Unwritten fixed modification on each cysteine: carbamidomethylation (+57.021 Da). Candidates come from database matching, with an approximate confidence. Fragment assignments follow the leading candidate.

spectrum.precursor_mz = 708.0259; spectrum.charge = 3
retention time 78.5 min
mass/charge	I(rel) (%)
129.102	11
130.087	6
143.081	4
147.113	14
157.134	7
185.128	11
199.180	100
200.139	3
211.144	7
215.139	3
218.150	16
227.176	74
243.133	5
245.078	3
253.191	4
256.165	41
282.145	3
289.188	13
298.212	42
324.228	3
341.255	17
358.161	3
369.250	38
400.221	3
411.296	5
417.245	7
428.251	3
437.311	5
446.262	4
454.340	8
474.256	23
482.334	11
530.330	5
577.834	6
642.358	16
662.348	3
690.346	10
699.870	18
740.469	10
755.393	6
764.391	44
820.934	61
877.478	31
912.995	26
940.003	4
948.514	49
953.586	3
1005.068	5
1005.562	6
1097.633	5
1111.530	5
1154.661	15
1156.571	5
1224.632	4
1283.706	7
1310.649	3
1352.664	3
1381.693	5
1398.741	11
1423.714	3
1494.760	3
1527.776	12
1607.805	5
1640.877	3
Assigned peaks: no assignments
Best hit: no confident match
Measured neutral mass: 2121.056 Da

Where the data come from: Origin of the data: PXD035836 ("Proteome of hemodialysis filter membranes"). This one is from Homo sapiens. Protease: trypsin. The fragmentation method was HCD.